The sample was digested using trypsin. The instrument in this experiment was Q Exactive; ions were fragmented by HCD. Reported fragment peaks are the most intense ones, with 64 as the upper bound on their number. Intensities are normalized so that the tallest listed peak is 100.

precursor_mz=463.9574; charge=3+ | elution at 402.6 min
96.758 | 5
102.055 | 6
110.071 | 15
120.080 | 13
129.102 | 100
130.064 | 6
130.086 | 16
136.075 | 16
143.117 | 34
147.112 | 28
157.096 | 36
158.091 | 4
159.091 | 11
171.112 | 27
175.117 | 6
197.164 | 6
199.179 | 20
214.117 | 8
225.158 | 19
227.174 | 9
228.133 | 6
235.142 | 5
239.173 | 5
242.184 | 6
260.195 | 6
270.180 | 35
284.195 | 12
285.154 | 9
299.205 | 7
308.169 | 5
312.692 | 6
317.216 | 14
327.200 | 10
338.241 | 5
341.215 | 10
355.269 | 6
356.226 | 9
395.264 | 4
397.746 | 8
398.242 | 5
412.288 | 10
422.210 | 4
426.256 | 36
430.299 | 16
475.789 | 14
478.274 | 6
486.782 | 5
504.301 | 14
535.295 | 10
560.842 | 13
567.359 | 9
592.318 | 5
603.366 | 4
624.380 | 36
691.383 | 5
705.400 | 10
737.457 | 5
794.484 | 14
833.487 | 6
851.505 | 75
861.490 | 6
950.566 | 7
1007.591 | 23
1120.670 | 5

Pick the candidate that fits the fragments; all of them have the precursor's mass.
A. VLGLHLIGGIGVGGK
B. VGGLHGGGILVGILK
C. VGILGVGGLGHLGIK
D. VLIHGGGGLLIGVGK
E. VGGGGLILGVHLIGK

VGILGVGGLGHLGIK, choice C.

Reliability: confident, 99%
Identified fragments:
110.071	imm(H)
129.102	a2
130.086	y1-NH3
143.117	internal GI-CO
147.112	y1
157.096	b2
171.112	internal GI
199.179	internal IL-CO
214.117	internal GVG
227.174	internal IL
228.133	internal GGL
242.184	a3
260.195	y2
270.180	b3
284.195	internal GIL
285.154	internal GGLG
299.205	y3-H2O
308.169	internal LGH
312.692	y6^2
317.216	y3
327.200	internal LGVG
341.215	internal GILG
397.746	y8^2
412.288	y4-H2O
426.256	y9^2
430.299	y4
475.789	y10^2
504.301	y11^2
560.842	y12^2
567.359	y5
624.380	y6
737.457	y7
794.484	y8
851.505	y9
950.566	y10
1007.591	y11
1120.670	y12